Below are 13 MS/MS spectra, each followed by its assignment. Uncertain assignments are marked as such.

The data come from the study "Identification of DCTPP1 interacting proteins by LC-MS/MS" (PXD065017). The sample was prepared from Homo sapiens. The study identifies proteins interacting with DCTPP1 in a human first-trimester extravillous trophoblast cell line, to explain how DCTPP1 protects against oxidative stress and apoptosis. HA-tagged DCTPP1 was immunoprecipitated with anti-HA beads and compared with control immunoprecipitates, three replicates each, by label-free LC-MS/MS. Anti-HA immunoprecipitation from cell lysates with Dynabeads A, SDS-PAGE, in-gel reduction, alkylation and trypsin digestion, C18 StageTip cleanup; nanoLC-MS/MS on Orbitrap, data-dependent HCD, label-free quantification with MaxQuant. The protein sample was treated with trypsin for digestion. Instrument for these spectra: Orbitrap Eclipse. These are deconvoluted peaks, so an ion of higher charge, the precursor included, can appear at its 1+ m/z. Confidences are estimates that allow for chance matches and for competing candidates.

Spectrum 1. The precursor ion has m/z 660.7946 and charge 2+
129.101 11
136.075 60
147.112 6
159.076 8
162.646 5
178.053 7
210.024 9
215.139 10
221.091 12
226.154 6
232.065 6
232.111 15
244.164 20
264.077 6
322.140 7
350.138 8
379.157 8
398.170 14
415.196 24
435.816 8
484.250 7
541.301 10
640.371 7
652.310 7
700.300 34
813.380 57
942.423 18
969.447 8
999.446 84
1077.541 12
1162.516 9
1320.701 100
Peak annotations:
700.30,y7
813.38,y8
942.42,y9
999.45,y10
1162.52,y11
159.08,b2
322.14,b3
379.16,b4
415.20,y4-NH3
221.09,internal GY
136.08,Y immonium
Shortlist:
* TGYGELN(-17.03)GNAGER (0.15)
* TGYGELNGN(-17.03)AGER (0.15)
These differ only in where the modification sits.

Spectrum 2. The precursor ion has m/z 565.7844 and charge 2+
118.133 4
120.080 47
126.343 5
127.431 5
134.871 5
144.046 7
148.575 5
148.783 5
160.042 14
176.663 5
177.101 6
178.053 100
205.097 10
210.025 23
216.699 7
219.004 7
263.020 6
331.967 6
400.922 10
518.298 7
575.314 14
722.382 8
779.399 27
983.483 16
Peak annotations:
518.30,y5
575.31,y6
722.38,y7
779.40,y8
983.48,y10
205.10,b2
177.10,a2
120.08,F immonium
Shortlist:
* FGFGFGGTGK(+27.99)K (0.75)
* FGFGFGGTGKK(+27.99) (0.10)
These differ only in where the modification sits.

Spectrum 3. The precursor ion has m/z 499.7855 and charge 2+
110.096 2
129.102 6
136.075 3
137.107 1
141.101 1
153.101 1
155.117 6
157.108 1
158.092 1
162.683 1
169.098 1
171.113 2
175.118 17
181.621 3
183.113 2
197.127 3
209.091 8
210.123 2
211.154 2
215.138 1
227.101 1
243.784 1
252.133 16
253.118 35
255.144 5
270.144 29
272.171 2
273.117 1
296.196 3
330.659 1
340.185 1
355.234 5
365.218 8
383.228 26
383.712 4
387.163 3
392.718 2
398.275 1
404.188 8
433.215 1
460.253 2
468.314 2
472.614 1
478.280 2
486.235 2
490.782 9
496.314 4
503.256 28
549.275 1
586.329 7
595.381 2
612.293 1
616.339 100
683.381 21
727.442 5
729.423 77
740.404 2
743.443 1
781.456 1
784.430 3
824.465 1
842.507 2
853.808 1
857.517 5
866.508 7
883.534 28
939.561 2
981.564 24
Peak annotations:
175.12,y1
404.19,y3
503.26,y4
252.13,y4^2
616.34,y5
729.42,y6
365.22,y6^2
857.52,y7
270.14,b2
383.23,b3
496.31,b4
595.38,b5
157.11,y1-H2O
158.09,y1-NH3
273.12,y2-NH3
387.16,y3-NH3
253.12,b2-NH3
355.23,a3
468.31,a4
490.78,precursor-H2O^2
Shortlist:
* (+26.02)-DKIIVNDR (0.75)

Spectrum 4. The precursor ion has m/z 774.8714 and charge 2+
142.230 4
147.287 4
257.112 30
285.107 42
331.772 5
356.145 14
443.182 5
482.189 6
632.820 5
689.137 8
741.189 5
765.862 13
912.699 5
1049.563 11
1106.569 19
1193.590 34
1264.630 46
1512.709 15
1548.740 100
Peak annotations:
1049.56,y10
1106.57,y11
1193.59,y12
1264.63,y13
632.82,y13^2
285.11,b2
356.15,b3
443.18,b4
482.19,b5-H2O
257.11,a2
765.86,precursor-H2O^2
1548.74,precursor
Shortlist:
* (+26.02)-EEASGSSVTAEEAKK (0.40)

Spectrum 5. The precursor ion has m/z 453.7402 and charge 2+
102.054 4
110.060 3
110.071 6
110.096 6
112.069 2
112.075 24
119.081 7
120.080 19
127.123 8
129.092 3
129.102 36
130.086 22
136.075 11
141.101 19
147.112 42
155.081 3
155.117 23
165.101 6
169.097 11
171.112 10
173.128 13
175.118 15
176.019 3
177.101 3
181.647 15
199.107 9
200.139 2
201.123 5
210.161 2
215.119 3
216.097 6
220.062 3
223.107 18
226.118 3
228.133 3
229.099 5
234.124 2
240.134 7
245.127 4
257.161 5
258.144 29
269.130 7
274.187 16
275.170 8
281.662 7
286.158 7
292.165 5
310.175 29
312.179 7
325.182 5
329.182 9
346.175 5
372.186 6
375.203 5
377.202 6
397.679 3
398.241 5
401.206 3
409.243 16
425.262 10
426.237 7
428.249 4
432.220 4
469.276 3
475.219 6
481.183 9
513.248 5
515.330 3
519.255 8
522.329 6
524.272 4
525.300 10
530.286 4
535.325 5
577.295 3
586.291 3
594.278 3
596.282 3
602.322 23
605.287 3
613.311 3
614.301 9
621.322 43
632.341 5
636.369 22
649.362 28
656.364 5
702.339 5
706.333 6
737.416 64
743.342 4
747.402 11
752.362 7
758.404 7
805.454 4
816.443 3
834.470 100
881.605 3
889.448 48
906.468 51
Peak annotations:
147.11,y1
377.20,y3
524.27,y4
621.32,y5
752.36,y6
155.12,b1
286.16,b2
129.10,y1-H2O
130.09,y1-NH3
258.14,y2-H2O
269.13,b2-NH3
513.25,b4-NH3
613.31,b5-H2O
614.30,b5-NH3
743.34,b6-NH3
127.12,a1
906.47,precursor
346.18,internal PFT
475.22,internal PFTE
102.05,E immonium
120.08,F immonium
Shortlist:
* (+26.02)-KMPFTEK (0.90)

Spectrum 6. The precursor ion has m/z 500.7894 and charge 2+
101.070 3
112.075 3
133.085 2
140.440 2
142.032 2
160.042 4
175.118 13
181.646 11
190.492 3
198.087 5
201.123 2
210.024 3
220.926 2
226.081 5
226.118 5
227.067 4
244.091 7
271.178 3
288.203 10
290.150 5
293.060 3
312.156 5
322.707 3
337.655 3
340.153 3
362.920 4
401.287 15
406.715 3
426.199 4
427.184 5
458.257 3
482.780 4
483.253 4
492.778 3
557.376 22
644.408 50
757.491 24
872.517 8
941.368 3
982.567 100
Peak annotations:
175.12,y1
288.20,y2
401.29,y3
557.38,y4
644.41,y5
322.71,y5^2
757.49,y6
872.52,y7
244.09,b2
271.18,y2-NH3
226.08,b2-H2O
227.07,b2-NH3
340.15,b3-NH3
426.20,b4-H2O
427.18,b4-NH3
101.07,a1
201.12,internal LS
Shortlist:
* QDLSK(+27.99)ILR (0.90)

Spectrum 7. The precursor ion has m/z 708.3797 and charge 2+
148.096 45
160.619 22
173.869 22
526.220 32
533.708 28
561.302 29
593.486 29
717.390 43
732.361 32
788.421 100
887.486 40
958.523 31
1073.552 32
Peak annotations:
561.30,y5
717.39,y6
788.42,y7
887.49,y8
958.52,y9
1073.55,y10
Shortlist:
* LTQDAVAK(+27.99)ANQTK (0.90)

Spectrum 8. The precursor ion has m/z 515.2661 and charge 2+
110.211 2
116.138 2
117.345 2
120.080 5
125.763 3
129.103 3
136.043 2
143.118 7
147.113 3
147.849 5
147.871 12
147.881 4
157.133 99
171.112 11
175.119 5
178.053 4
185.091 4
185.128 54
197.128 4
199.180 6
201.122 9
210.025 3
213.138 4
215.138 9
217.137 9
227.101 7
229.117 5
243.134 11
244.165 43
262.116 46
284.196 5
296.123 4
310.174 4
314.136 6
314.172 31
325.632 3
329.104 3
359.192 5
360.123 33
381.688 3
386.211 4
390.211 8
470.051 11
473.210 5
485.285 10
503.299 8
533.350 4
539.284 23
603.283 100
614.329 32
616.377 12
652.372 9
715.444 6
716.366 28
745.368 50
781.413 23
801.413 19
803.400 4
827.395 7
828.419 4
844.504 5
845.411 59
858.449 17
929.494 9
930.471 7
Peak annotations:
147.11,y1
244.17,y2
359.19,y3
603.28,y5
716.37,y6
845.41,y7
185.13,b2
314.17,b3
129.10,y1-H2O
539.28,y5-CH4SO
652.37,y6-CH4SO
781.41,y7-CH4SO
827.40,y7-H2O
157.13,a2
215.14,internal IE-CO
243.13,internal IE
360.12,internal PM(+15.99)D
473.21,internal LPM(+15.99)D
Shortlist:
* AIELPM(+15.99)DPK (0.98)

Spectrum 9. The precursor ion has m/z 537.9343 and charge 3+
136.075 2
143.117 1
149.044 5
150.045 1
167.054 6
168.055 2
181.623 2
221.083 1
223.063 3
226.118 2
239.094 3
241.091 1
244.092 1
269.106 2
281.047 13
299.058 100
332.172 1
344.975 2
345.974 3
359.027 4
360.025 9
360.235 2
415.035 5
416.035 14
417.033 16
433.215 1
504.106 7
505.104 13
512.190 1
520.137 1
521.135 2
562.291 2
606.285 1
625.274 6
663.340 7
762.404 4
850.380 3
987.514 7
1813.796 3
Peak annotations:
360.24,y3
562.29,y5
663.34,y6
332.17,y6^2
762.40,y7
987.51,y9
269.11,b2
512.19,b4
625.27,b5
850.38,b7
Shortlist:
* MHN(+0.98)QIPQVTSDGKR (0.80)
* MHNQ(+0.98)IPQVTSDGKR (0.10)
These differ only in where the modification sits.

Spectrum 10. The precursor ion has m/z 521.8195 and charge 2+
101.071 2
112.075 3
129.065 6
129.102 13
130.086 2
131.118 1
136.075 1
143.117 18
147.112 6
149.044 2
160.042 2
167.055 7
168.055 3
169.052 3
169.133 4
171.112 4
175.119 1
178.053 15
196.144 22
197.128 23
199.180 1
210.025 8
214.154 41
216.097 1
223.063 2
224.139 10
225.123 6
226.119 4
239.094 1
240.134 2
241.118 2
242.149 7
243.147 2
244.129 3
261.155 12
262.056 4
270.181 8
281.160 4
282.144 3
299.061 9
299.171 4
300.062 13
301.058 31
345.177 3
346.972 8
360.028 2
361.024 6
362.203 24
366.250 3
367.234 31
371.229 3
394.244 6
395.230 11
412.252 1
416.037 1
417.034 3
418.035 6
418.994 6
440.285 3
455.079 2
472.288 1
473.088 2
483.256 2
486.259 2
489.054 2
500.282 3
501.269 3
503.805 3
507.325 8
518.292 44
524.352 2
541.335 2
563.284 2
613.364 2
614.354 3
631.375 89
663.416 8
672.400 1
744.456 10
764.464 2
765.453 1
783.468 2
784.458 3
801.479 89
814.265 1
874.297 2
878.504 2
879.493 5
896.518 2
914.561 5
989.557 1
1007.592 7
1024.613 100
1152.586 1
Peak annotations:
147.11,y1
261.16,y2
362.20,y3
518.29,y4
631.38,y5
744.46,y6
801.48,y7
914.56,y8
242.15,b2
299.17,b3
412.25,b4
896.52,b8
129.10,y1-H2O
130.09,y1-NH3
244.13,y2-NH3
345.18,y3-NH3
500.28,y4-H2O
501.27,y4-NH3
613.36,y5-H2O
614.35,y5-NH3
783.47,y7-H2O
784.46,y7-NH3
224.14,b2-H2O
225.12,b2-NH3
281.16,b3-H2O
282.14,b3-NH3
394.24,b4-H2O
395.23,b4-NH3
507.33,b5-H2O
663.42,b6-H2O
764.46,b7-H2O
765.45,b7-NH3
878.50,b8-H2O
879.49,b8-NH3
101.07,a1
214.15,a2
143.12,internal IG-CO
171.11,internal IG
216.10,internal TN
270.18,internal IK(+27.99)
371.23,internal IK(+27.99)T
440.29,internal GIIK(+27.99)
Shortlist:
* QIGIIK(+27.99)TNK (0.90)

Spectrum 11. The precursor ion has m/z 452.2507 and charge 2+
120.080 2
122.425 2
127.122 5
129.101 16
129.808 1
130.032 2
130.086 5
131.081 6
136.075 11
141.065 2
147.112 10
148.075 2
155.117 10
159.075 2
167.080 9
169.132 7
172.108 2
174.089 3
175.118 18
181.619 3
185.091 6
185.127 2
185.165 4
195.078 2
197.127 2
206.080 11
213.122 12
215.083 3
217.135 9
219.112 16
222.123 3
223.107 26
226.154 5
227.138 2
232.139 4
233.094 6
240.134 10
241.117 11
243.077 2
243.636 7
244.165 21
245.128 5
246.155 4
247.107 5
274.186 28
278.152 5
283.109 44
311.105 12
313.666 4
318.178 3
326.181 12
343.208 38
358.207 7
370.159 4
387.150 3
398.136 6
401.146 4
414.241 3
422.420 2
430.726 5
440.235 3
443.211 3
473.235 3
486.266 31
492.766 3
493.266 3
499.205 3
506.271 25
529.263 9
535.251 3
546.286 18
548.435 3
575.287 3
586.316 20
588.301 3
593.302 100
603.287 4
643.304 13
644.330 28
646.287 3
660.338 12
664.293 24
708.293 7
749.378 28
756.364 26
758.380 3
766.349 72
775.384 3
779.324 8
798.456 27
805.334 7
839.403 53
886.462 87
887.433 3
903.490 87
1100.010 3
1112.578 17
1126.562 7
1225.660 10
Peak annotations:
147.11,y1
244.17,y2
358.21,y3
473.24,y4
586.32,y5
749.38,y6
155.12,b1
318.18,b2
546.29,b4
660.34,b5
129.10,y1-H2O
130.09,y1-NH3
226.15,y2-H2O
227.14,y2-NH3
414.24,b3-NH3
529.26,b4-NH3
643.30,b5-NH3
127.12,a1
903.49,precursor
136.08,Y immonium
Shortlist:
* (+26.02)-KYIDNPK (0.40)

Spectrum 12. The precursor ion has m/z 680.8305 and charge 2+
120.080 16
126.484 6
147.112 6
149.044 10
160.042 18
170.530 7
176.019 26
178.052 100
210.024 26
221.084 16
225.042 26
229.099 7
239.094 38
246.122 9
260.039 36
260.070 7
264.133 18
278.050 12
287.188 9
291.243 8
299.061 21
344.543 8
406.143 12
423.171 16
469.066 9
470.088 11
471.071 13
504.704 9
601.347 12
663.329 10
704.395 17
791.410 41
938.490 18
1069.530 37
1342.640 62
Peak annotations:
147.11,y1
704.40,y6
791.41,y7
938.49,y8
1069.53,y9
423.17,b3
406.14,b3-NH3
264.13,a2
120.08,F immonium
Shortlist:
* QYMFSSLK(+27.99)NSK (0.75)
* QYMFSSLKNS(+27.99)K (0.05)
* QYMFSS(+27.99)LKNSK (0.05)
These differ only in where the modification sits.

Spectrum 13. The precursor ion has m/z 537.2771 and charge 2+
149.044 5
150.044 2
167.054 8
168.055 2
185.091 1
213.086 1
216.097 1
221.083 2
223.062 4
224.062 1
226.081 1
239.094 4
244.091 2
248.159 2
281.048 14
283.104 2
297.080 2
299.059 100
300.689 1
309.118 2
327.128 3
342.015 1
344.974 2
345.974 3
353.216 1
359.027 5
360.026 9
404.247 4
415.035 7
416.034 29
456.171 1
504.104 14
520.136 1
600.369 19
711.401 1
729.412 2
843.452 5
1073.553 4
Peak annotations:
248.16,y2
404.25,y3
600.37,y5
300.69,y5^2
729.41,y6
843.45,y7
711.40,y6-H2O
213.09,b2-H2O
327.13,b3-H2O
456.17,b4-H2O
Shortlist:
* ETNEPVK(+27.99)TK (0.40)